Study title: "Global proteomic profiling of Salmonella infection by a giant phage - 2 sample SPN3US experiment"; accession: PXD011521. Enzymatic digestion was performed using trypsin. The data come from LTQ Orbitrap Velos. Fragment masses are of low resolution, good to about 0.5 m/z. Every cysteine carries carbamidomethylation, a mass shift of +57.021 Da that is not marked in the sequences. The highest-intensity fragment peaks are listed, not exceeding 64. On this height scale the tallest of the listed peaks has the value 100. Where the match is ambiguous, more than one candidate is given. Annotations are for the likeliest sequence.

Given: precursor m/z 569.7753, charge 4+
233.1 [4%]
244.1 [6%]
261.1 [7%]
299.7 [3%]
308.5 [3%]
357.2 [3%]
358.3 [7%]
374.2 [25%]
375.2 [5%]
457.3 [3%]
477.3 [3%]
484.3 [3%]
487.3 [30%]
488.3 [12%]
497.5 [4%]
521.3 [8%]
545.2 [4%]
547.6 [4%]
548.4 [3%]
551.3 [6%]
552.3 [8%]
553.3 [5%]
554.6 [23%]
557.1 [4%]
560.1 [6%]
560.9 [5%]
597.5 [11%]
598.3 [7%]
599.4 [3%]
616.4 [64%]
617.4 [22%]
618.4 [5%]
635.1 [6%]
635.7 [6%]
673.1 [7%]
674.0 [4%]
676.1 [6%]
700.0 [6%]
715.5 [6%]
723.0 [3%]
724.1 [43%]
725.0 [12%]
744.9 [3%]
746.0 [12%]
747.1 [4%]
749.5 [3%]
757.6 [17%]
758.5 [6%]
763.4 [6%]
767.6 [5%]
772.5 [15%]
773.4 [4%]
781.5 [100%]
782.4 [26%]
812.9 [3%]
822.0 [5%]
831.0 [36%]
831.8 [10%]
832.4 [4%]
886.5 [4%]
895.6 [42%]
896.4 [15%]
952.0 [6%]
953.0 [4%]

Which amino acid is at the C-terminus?
Lysine (K).

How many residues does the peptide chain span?
19 amino acid residues.

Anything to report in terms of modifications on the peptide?
No, nothing to report.

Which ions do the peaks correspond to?
261.1 is y(2)+ | 357.2 is y(3)-NH3+ | 374.2 is y(3)+ | 375.2 is y(3)+ isotope | 487.3 is y(4)+ | 488.3 is y(4)+ isotope | 554.6 is y(14)+++ | 616.4 is y(5)+ | 617.4 is y(5)+ isotope | 700.0 is y(12)++ | 715.5 is y(6)+ | 746.0 is b(12)++ | 757.6 is y(13)++ | 763.4 is b(6)+ | 772.5 is b(13)-H2O++ | 781.5 is b(13)++ | 831.0 is y(14)++ or b(14)++ | 895.6 is b(15)++ | 952.0 is b(16)++

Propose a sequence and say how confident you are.
YSSDYFDQLHAYAVELINK
Confidence in the match: 99%